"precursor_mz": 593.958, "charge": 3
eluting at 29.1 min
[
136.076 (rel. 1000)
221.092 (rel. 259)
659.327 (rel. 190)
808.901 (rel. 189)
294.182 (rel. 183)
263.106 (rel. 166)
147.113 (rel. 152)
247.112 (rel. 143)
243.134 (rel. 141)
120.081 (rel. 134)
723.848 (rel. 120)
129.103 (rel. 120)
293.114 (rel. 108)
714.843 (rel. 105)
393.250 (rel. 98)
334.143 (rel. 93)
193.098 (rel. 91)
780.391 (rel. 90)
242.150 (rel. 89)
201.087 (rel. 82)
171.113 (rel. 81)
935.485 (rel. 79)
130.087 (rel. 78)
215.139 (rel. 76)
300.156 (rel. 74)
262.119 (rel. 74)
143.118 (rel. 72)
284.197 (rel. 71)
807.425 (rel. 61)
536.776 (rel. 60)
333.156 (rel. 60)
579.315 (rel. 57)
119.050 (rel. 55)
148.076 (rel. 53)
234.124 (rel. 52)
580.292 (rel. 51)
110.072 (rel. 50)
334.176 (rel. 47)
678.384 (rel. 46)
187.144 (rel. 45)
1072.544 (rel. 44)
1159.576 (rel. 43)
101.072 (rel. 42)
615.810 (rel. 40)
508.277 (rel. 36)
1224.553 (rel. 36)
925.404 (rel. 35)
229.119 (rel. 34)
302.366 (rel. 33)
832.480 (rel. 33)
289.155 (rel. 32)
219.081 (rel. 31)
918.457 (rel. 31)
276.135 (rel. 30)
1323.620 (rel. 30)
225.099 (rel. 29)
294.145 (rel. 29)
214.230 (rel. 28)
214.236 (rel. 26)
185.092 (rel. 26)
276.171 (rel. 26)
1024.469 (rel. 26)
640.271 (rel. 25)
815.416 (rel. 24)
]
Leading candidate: YGLESASHQEVADVFK (very strong, 99%)
Calculated mass: 1778.8475 Da
Explained intensity: 72%
Bond coverage: 15 of 15
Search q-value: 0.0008
Measured neutral mass: 1778.852 Da
Residues the ladder does not order: none
Ion assignments: 147.113 (y1); 294.182 (y2); 393.250 (y3); 508.277 (y4); 579.315 (y5); 678.384 (y6); 807.425 (y7); 935.485 (y8); 1072.544 (y9); 536.776 (y9(2+)); 1159.576 (y10); 580.292 (y10(2+)); 615.810 (y11(2+)); 659.327 (y12(2+)); 723.848 (y13(2+)); 780.391 (y14(2+)); 808.901 (y15(2+)); 221.092 (b2); 334.176 (b3); 129.103 (y1-H2O); 130.087 (y1-NH3); 276.171 (y2-H2O); 918.457 (y8-NH3); 714.843 (y13-H2O(2+)); 193.098 (a2); 143.118 (GL-CO internal); 171.113 (GL internal); 215.139 (LE-CO internal); 225.099 (SH internal); 229.119 (EV internal); 243.134 (LE internal); 300.156 (GLE internal); 101.072 (imm. Q); 110.072 (imm. H); 120.081 (imm. F); 136.076 (imm. Y)

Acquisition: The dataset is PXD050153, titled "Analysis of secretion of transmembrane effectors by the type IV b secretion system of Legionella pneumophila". The biological material was derived from Legionella pneumophila. The proteins had been digested by trypsin. Fragmentation: HCD; instrument: Q Exactive.